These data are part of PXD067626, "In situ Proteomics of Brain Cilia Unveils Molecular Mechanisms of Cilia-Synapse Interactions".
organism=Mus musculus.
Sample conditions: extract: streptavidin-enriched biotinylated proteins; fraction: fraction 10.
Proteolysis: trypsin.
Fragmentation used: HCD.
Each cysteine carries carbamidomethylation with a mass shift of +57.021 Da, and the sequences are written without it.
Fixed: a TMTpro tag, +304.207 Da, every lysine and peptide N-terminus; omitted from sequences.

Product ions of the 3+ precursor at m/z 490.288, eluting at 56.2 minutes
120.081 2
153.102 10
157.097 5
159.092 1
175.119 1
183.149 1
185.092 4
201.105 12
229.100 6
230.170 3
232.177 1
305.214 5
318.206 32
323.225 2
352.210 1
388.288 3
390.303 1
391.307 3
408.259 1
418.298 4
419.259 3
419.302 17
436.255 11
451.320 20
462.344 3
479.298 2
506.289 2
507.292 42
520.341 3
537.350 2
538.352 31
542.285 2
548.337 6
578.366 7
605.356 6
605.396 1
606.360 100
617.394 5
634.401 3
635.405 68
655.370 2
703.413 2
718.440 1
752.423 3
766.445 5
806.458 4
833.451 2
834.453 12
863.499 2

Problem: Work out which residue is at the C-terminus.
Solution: K, lysine.

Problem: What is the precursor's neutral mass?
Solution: The m/z less the proton mass (1.00728), all multiplied by 3, is 1467.842 Da.

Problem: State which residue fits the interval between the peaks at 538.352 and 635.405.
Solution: The interval measures 97.053 and matches proline (P), residue mass 97.053.

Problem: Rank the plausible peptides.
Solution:
1. MAVPMPSK, 99%

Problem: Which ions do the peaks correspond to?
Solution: 451.320 y1, 538.352 y2, 635.405 y3, 318.206 y3^2, 766.445 y4, 863.499 y5, 436.255 b1, 507.292 b2, 606.360 b3, 703.413 b4, 834.453 b5, 520.341 y2-H2O, 617.394 y3-H2O, 408.259 a1, 479.298 a2, 578.366 a3, 806.458 a5, 157.097 internal-PS-CO, 185.092 internal-PS, 201.105 internal-PM-CO, 229.100 internal-PM, 305.214 intact tag

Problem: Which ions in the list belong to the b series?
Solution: b1, b2, b3, b4 and b5.